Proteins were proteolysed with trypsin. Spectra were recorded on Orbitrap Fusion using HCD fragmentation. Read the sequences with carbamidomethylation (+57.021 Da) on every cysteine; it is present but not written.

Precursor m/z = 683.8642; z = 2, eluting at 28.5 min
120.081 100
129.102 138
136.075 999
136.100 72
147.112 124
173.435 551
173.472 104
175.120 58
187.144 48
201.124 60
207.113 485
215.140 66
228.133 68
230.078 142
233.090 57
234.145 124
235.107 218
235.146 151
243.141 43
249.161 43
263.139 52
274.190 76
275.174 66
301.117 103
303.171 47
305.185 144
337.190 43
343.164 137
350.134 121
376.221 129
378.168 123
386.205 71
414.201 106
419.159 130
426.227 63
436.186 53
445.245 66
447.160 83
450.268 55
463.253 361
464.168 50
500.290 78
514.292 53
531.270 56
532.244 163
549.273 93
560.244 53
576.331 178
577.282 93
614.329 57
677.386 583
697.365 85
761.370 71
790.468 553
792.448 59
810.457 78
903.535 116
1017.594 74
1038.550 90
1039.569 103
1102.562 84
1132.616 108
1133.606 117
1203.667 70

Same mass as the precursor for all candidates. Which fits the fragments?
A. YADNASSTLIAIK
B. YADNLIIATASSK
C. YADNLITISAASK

It is C, YADNLITISAASK. Totals of matched b and y ions: 7 for A, 11 for B and 15 for C.

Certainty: confident
Assignments:
* 147.11 = y1
* 234.15 = y2
* 305.19 = y3
* 376.22 = y4
* 463.25 = y5
* 576.33 = y6
* 677.39 = y7
* 790.47 = y8
* 903.54 = y9
* 1017.59 = y10
* 1132.62 = y11
* 1203.67 = y12
* 235.11 = b2
* 350.13 = b3
* 1133.61 = b11
* 129.10 = y1-H2O
* 445.25 = y5-H2O
* 500.29 = y10-H2O++
* 447.16 = b4-NH3
* 560.24 = b5-NH3
* 207.11 = a2
* 187.14 = internal IT-CO
* 201.12 = internal IS
* 215.14 = internal IT
* 228.13 = internal NL
* 230.08 = internal DN
* 343.16 = internal DNL
* 414.20 = internal ADNL
* 136.08 = imm(Y)